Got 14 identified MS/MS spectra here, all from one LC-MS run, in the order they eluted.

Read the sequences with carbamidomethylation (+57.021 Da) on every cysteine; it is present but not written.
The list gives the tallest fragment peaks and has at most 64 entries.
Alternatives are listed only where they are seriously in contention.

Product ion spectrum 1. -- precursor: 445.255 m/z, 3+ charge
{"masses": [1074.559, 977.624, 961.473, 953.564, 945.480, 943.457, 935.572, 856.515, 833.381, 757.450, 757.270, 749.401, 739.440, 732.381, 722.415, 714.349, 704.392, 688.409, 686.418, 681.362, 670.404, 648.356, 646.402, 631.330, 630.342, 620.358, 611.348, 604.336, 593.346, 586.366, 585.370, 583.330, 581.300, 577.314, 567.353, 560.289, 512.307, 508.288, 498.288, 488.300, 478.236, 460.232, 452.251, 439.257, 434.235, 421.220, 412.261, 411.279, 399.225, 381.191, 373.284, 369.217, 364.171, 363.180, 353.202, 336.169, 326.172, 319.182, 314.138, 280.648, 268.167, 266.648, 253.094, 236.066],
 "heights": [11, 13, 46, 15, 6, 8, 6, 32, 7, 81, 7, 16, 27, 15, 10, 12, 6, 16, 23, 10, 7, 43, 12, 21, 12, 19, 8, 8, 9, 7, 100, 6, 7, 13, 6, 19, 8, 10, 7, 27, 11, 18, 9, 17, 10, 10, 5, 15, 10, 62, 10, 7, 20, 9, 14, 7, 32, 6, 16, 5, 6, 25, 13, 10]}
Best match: KDHPVATPDILK
How sure: confident
Alternatives: none
Peak assignments: 253.094 is internal DH, 268.167 is internal PVA, 280.648 is b5-NH3(2+), 314.138 is internal TPD, 326.172 is internal PDI, 353.202 is a3, 363.180 is b3-H2O, 364.171 is b3-NH3, 369.217 is internal PVAT, 373.284 is y3, 381.191 is b3, 439.257 is precursor-H2O(3+), 460.232 is b4-H2O, 478.236 is b4, 488.300 is y4, 560.289 is b5-NH3, 567.353 is y5-H2O, 577.314 is b5, 581.300 is internal PVATPD, 585.370 is y5, 620.358 is a6, 630.342 is b6-H2O, 631.330 is b6-NH3, 648.356 is b6, 686.418 is y6, 732.381 is b7-NH3, 739.440 is y7-H2O, 749.401 is b7, 757.450 is y7, 856.515 is y8, 935.572 is y9-H2O, 943.457 is b9-H2O, 953.564 is y9, 961.473 is b9, 1074.559 is b10

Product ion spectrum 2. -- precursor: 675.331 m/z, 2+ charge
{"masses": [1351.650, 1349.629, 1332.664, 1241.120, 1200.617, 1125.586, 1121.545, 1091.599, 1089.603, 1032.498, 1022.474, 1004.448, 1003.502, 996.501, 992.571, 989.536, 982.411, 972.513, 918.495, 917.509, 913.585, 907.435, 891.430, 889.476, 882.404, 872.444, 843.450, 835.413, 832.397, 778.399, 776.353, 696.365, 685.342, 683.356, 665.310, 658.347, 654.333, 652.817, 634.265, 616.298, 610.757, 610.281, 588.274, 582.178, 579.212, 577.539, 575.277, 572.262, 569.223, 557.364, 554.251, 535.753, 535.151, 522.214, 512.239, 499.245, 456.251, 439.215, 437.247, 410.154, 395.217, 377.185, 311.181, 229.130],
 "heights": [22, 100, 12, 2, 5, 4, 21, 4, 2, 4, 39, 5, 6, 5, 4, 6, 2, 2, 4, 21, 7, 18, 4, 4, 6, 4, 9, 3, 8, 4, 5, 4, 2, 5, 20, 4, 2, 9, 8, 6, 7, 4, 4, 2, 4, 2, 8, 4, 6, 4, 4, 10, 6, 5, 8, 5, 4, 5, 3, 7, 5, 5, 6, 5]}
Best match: LDVDELNDTTSK
How sure: fairly confident
Alternatives: none
Peak assignments: 554.251 is b5-H2O, 572.262 is b5, 610.281 is y11-NH3(2+), 665.310 is y6, 685.342 is b6, 778.399 is y7, 907.435 is y8, 1004.448 is y9-H2O, 1022.474 is y9, 1121.545 is y10

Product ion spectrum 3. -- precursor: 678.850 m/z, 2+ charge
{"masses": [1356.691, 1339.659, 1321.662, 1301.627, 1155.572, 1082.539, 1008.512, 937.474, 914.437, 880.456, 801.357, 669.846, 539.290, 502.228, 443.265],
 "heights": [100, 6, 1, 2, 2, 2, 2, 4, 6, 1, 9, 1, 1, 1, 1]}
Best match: WRLDDDLPAQK
How sure: fairly confident
Alternatives: none
Peak assignments: 443.265 is y4, 669.846 is precursor-H2O(2+), 801.357 is b6, 914.437 is b7, 1082.539 is b9, 1356.691 is precursor

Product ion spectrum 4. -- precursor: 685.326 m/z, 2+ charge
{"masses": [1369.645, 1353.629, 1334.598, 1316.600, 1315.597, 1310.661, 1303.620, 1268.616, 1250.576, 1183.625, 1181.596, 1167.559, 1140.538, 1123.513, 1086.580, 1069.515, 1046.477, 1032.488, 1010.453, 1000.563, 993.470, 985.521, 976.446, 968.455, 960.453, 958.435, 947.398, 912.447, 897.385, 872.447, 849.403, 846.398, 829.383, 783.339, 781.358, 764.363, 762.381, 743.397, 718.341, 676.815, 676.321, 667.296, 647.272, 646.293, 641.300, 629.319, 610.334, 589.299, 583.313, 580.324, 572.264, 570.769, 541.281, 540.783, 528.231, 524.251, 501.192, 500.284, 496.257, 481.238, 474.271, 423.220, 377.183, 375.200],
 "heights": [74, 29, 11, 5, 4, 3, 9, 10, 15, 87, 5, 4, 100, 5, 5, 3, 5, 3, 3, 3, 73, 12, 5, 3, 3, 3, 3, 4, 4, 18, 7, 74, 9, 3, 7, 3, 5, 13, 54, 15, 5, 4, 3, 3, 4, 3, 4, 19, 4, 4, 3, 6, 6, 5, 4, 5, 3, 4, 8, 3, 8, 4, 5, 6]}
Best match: TQFFQEDVEAR
How sure: confident
Alternatives: none
Peak assignments: 375.200 is y3, 377.183 is b3, 474.271 is y4, 496.257 is a4, 524.251 is b4, 570.769 is y9(2+), 572.264 is y5-NH3, 589.299 is y5, 676.321 is precursor-H2O(2+), 676.815 is precursor-NH3(2+), 718.341 is y6, 781.358 is b6, 829.383 is y7-NH3, 846.398 is y7, 976.446 is y8-NH3, 993.470 is y8, 1123.513 is y9-NH3, 1140.538 is y9, 1250.576 is y10-H2O, 1268.616 is y10, 1369.645 is precursor

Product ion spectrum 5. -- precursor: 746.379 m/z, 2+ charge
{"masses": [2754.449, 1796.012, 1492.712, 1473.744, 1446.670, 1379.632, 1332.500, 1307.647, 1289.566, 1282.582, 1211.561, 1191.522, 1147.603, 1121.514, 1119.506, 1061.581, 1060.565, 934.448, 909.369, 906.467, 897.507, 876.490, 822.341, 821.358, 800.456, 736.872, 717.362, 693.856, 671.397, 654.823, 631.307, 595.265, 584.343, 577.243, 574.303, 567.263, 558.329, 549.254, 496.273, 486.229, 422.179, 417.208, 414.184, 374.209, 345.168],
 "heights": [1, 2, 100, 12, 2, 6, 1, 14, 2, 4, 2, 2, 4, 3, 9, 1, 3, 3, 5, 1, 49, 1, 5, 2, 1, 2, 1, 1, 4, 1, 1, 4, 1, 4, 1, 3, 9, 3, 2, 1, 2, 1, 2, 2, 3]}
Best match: IACSYPELPQSVK
How sure: confident
Alternatives: none
Peak assignments: 345.168 is b3, 414.184 is b4-H2O, 558.329 is y5, 567.263 is a5, 574.303 is y10(2+), 577.243 is b5-H2O, 595.265 is b5, 671.397 is y6, 800.456 is y7, 821.358 is b7, 897.507 is y8, 934.448 is b8, 1060.565 is y9, 1147.603 is y10, 1307.647 is y11

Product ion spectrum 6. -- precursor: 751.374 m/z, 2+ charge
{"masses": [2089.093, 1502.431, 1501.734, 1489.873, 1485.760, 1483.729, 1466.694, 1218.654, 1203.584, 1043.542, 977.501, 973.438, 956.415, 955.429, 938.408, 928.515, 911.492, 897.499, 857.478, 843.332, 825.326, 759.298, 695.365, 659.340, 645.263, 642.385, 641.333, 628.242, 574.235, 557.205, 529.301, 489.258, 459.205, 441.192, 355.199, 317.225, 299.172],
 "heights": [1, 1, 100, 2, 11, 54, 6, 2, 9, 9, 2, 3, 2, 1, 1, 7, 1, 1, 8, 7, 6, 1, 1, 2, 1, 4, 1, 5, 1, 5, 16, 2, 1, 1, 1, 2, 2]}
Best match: QGLCDANTLPDGIK
How sure: confident
Alternatives: none
Peak assignments: 299.172 is b3, 317.225 is y3, 441.192 is b4-H2O, 459.205 is b4, 529.301 is y5, 557.205 is b5-NH3, 574.235 is b5, 628.242 is b6-NH3, 642.385 is y6, 645.263 is b6, 843.332 is b8-NH3, 857.478 is y8, 911.492 is y9-NH3, 928.515 is y9, 955.429 is b9-H2O, 956.415 is b9-NH3, 973.438 is b9, 1043.542 is y10, 1203.584 is y11, 1501.734 is precursor

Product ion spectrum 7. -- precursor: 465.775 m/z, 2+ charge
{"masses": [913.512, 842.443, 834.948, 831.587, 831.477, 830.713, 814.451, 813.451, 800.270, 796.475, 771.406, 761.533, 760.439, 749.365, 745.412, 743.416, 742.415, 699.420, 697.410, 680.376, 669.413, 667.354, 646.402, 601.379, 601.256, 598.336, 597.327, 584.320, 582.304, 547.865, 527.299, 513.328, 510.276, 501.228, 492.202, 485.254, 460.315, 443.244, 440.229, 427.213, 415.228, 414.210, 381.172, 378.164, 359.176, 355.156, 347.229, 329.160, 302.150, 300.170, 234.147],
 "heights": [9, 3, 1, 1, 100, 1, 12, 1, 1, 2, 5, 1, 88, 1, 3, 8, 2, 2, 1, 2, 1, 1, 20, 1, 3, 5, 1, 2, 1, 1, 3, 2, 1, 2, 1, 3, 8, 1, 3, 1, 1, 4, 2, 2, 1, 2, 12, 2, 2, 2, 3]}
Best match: VANWILSK
How sure: confident
Alternatives: none
Peak assignments: 234.147 is y2, 300.170 is internal WI, 347.229 is y3, 460.315 is y4, 485.254 is internal ANWI, 527.299 is internal NWIL, 584.320 is b5, 646.402 is y5, 669.413 is a6, 680.376 is b6-NH3, 697.410 is b6, 742.415 is y6-H2O, 743.416 is y6-NH3, 760.439 is y6, 813.451 is y7-H2O, 814.451 is y7-NH3, 831.477 is y7

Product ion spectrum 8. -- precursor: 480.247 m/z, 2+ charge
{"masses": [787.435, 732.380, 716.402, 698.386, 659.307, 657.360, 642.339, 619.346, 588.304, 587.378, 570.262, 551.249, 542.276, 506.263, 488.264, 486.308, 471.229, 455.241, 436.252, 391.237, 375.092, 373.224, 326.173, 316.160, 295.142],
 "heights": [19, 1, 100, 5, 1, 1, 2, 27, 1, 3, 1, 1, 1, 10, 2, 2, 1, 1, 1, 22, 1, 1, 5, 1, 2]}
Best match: GDAPLDPFK
How sure: confident
Alternatives: none
From protein: Homoserine dehydrogenase (AM587_10017334, W2MV88); Position in protein: 335-343; Species: Phytophthora nicotianae
Peak assignments: 326.173 is internal PLD, 373.224 is y3-H2O, 391.237 is y3, 506.263 is y4, 551.249 is b6-H2O, 619.346 is y5, 698.386 is y6-H2O, 716.402 is y6, 787.435 is y7

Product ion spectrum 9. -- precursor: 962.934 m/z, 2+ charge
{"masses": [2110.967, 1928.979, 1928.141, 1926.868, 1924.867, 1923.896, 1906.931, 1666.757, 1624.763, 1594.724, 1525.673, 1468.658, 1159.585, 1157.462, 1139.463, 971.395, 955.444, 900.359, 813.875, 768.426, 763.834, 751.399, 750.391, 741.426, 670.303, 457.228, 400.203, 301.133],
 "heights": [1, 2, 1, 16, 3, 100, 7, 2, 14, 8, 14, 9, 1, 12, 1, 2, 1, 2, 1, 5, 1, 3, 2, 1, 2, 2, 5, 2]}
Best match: NWVGPTIGEADDTACYR
How sure: fairly confident
Alternatives: none
Peak assignments: 301.133 is b2, 400.203 is b3, 457.228 is b4, 670.303 is y5, 750.391 is b7-H2O, 900.359 is y7, 971.395 is y8, 1139.463 is y10-H2O, 1157.462 is y10, 1468.658 is y13, 1525.673 is y14, 1624.763 is y15, 1924.867 is precursor

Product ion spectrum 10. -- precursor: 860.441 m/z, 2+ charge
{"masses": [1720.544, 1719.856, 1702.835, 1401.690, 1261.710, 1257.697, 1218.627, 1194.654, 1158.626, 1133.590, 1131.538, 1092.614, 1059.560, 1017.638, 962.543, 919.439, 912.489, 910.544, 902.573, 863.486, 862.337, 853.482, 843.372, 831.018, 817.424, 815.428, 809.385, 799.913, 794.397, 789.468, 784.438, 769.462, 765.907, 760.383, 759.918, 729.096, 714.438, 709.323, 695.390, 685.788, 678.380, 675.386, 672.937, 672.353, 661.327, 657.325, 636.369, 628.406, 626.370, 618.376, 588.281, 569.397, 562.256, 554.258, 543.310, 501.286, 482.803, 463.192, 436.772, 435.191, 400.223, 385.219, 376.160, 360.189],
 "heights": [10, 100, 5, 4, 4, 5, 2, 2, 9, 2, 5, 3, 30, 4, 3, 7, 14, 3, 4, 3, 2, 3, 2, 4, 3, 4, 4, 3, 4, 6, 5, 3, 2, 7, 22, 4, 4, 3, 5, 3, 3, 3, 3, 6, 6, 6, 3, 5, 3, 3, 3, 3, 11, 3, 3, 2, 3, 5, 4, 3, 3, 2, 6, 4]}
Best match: SDPYVVFQLANTTHK
How sure: fairly confident
Alternatives: none
From protein: Multiple C2 and transmembrane domain-containing protein 1 (AM587_10016040, W2M7H2); Position in protein: 23-37; Species: Phytophthora nicotianae
Peak assignments: 385.219 is y3, 400.223 is internal LANT, 562.256 is b5, 661.327 is b6, 784.438 is y7, 912.489 is y8, 1059.560 is y9, 1158.626 is y10, 1257.697 is y11

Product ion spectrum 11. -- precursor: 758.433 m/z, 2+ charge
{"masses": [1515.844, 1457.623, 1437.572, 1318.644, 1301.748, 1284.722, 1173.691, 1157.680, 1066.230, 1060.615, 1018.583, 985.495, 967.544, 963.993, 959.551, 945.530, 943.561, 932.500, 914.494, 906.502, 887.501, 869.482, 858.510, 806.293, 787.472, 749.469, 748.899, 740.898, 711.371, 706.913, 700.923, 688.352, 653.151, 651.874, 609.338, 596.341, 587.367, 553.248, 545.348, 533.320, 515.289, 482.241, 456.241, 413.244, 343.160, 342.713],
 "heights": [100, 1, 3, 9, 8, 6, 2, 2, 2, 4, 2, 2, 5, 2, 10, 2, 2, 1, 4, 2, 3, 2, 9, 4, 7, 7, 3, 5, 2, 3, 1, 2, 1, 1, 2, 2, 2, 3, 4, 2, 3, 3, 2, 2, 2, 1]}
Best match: DVQLTTALEELRK
How sure: fairly confident
Alternatives: none
Peak assignments: 343.160 is b3, 456.241 is b4, 545.348 is y4, 700.923 is y12(2+), 711.371 is b7-H2O, 787.472 is y6, 858.510 is y7, 959.551 is y8, 1060.615 is y9, 1173.691 is y10, 1284.722 is y11-NH3, 1301.748 is y11, 1515.844 is precursor

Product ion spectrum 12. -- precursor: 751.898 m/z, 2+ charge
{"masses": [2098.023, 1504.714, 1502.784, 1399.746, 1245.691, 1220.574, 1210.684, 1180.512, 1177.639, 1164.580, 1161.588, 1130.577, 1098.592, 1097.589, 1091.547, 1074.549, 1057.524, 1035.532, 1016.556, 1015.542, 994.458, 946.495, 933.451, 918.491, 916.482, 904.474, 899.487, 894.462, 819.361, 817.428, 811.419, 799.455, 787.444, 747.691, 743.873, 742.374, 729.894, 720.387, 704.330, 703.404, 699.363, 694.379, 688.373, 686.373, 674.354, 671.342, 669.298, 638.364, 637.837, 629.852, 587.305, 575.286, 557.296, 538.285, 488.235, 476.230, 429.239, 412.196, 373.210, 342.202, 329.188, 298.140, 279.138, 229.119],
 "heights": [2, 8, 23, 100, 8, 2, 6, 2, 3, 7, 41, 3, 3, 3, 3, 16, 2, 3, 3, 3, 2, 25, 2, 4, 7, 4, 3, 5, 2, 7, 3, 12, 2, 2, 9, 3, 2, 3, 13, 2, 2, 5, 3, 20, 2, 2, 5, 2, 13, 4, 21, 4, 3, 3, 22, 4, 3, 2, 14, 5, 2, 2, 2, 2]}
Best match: DLISQM(ox)LVVDPEK
How sure: confident
Alternatives: none
Peak assignments: 229.119 is b2, 342.202 is b3, 373.210 is y3, 429.239 is b4, 488.235 is y4, 557.296 is b5, 587.305 is y5, 637.837 is y11(2+), 686.373 is y6, 694.379 is y12(2+), 704.330 is b6, 799.455 is y7, 916.482 is b8, 946.495 is y8, 1015.542 is b9, 1057.524 is y9-NH3, 1074.549 is y9, 1097.589 is y10-CH4SO, 1098.592 is y10-CH4SO M+1, 1130.577 is b10, 1161.588 is y10, 1502.784 is precursor

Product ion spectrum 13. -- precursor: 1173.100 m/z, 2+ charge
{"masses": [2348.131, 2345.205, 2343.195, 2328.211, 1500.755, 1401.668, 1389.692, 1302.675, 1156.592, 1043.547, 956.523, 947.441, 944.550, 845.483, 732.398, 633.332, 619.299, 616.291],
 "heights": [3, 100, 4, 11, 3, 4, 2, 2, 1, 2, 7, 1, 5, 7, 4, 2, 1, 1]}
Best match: LNYEIVIVEDNSPDGTLQVAR
How sure: fairly confident
Alternatives: none
Peak assignments: 616.291 is b5-NH3, 633.332 is b5, 732.398 is b6, 845.483 is b7, 944.550 is b8, 956.523 is y9, 1043.547 is y10, 1302.675 is b11, 1389.692 is b12, 1401.668 is y13, 1500.755 is y14, 2345.205 is precursor

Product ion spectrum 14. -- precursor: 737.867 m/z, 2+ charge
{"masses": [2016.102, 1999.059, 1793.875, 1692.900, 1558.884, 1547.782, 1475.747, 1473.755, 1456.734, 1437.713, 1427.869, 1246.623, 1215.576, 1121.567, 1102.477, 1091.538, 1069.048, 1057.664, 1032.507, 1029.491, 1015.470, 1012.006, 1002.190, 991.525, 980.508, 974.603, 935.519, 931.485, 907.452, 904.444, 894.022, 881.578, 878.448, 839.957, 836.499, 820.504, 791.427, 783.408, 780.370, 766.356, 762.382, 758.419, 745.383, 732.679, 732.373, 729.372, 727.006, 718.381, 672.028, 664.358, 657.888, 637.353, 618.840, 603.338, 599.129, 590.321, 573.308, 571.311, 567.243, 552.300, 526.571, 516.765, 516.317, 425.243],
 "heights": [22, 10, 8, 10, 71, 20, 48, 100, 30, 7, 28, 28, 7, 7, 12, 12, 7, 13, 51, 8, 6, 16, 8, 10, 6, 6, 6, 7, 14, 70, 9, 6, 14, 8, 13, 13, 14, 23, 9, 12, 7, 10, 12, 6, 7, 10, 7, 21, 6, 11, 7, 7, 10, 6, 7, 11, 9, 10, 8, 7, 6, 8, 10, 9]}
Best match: LDTLQWDDDILK
How sure: fairly confident
Alternatives: none
Peak assignments: 425.243 is b4-H2O, 571.311 is b5, 603.338 is y5, 729.372 is precursor-NH3(2+), 904.444 is y7, 1015.470 is y8-NH3, 1032.507 is y8, 1102.477 is b9, 1246.623 is y10

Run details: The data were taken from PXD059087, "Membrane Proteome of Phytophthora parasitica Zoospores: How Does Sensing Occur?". Sampled organism(s): Phytophthora nicotianae. Sample conditions: material: zoospore flagella membrane fraction; time: zoospore stage; medium: V8 liquid medium, then 2% water agar for 7 days, zoospores released in water; extract: membrane-enriched (Mem-PER), SDS-PAGE gel band in-gel tryptic digest. Proteins were subjected to digestion with trypsin. Acquisition instrument: timsTOF Pro.